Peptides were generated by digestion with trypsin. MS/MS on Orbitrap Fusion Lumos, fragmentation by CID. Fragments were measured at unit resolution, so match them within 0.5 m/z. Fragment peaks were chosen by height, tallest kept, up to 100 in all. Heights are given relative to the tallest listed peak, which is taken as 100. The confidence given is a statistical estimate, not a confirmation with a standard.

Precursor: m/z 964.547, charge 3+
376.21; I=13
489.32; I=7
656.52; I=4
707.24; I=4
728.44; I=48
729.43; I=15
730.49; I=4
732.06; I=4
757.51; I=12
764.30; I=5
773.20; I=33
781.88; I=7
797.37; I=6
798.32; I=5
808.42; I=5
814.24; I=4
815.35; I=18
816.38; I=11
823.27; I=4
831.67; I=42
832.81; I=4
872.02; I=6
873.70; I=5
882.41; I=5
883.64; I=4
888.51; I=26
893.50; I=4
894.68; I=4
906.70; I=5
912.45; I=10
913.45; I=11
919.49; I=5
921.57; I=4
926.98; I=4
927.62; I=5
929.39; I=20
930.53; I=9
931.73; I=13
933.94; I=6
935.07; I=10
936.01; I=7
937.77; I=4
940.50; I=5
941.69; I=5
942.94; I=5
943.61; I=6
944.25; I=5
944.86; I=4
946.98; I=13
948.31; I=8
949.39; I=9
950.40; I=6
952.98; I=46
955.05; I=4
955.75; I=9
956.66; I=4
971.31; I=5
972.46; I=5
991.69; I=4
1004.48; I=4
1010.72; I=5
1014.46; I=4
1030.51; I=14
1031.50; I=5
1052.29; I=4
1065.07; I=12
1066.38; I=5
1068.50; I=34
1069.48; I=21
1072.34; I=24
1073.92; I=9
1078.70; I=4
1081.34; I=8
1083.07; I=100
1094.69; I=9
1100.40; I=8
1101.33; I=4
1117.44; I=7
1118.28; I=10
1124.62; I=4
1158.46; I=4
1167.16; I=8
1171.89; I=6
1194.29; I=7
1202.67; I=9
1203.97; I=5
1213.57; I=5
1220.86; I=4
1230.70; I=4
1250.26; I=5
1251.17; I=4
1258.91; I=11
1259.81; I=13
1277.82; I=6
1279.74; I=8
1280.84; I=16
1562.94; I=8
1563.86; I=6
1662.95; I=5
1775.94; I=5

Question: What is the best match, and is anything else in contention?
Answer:
1) [TMT6plex]-LPSQGNELPNPSVVLSTNSPAALK[TMT6plex] [very high]

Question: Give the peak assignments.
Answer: y1 376.21, y2 489.32, y5 728.44, y5 13C 729.43, b13-H2O++ 773.20, b13++ 781.88, b6-H2O 808.42, y6 815.35, y6 13C 816.38, b14++ 831.67, y16++ or y7-NH3 912.45, y7 929.39, y7 13C 930.53, b16++ 931.73, y8 1030.51, y8 13C 1031.50, b8 1068.50, b8 13C 1069.48, b19++ 1083.07, y10-NH3 1213.57, y10 1230.70, b23++ 1258.91, b10 1279.74

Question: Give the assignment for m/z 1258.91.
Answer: The signal at m/z 1258.91 corresponds to b23++, namely the first 23 residues (LPSQGNELPNPSVVLSTNSPAAL), charge 2+.